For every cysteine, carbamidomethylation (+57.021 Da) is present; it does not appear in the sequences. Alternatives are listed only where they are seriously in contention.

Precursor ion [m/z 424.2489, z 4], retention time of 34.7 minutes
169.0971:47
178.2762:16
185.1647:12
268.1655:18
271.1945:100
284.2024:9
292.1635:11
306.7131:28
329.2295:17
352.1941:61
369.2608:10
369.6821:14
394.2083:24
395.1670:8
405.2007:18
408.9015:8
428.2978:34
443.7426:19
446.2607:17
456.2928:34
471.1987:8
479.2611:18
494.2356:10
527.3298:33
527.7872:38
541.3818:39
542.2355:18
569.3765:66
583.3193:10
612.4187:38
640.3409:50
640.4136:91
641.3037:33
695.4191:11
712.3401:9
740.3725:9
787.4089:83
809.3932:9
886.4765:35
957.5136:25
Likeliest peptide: LVRSIAPAVFGHEAVK [near certain, 99%]
Mods: none
Elemental formula: C78H128N22O20
Calculated monoisotopic mass: 1692.9675 Da
Mass error: -0.6 ppm
Bonds covered: 10 of 15
Taxon: Saccharomyces cerevisiae
Residues the ladder does not order: L1-R3, E13-K16
Assignments:
169.0971:47 <int(AP)>
178.2762:16 <?>
185.1647:12 <a2>
268.1655:18 <int(PAV)>
271.1945:100 <?>
284.2024:9 <?>
292.1635:11 <y5 2+>
306.7131:28 <?>
329.2295:17 <?>
352.1941:61 <y10 3+>
369.2608:10 <b3>
369.6821:14 <?>
394.2083:24 <y7 2+>
395.1670:8 <int(GHEA)>
405.2007:18 <?>
408.9015:8 <?>
428.2978:34 <a4>
443.7426:19 <y8 2+>
446.2607:17 <y4>
456.2928:34 <b4>
471.1987:8 <int(FGHE)>
479.2611:18 <y9 2+>
494.2356:10 <?>
527.3298:33 <?>
527.7872:38 <y10 2+>
541.3818:39 <a5>
542.2355:18 <?>
569.3765:66 <b5>
583.3193:10 <y5>
612.4187:38 <a6>
640.3409:50 <y6>
640.4136:91 <b6>
641.3037:33 <?>
695.4191:11 <?>
712.3401:9 <?>
740.3725:9 <?>
787.4089:83 <y7>
809.3932:9 <?>
886.4765:35 <y8>
957.5136:25 <y9>

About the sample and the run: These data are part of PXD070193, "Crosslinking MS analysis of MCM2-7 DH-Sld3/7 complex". Organism: Saccharomyces cerevisiae. Enzyme: trypsin. The instrument was Orbitrap Fusion Lumos.